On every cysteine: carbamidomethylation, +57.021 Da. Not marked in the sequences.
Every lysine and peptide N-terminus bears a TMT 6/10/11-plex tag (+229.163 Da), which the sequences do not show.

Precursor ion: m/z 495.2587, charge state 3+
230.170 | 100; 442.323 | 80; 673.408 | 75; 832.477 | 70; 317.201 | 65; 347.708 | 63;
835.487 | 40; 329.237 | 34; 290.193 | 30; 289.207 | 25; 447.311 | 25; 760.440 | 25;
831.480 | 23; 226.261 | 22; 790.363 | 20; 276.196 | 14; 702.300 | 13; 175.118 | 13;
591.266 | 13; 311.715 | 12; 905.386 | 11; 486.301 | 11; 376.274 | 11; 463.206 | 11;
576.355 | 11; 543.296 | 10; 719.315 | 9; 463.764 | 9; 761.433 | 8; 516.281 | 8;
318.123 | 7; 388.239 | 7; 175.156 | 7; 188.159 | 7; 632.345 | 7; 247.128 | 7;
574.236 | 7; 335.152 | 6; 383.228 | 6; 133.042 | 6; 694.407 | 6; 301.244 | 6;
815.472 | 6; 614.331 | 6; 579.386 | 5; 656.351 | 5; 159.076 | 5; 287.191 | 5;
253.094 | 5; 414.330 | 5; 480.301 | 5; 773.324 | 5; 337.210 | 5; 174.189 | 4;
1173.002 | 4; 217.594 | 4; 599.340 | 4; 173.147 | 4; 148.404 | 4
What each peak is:
133.042 → imm(C(cam))
175.118 → y1
230.170 → cleaved tag
290.193 → b3++
301.244 → a1
318.123 → y2-NH3
329.237 → b1
335.152 → y2
347.708 → b4++
383.228 → b5++
414.330 → a2
442.323 → b2
463.206 → y3
574.236 → y4-NH3
579.386 → b3
591.266 → y4
694.407 → b4
702.300 → y5-NH3
719.315 → y5
773.324 → y6-NH3
790.363 → y6
905.386 → y7
Leading candidate: VLHDAQQQCR (high)
Theoretical neutral mass: 1482.7564 Da | Mass error: -1.5 ppm | Cleavages seen: 9 of 9

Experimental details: Sample origin: Homo sapiens. The sample: strain: SaOS-2; material: osteosarcoma cells; tmt mix: MST4 overexpression and empty vector control, three replicates each. The peptides result from digestion with trypsin. The fragmentation method was HCD, and the measurements were made on Orbitrap Fusion.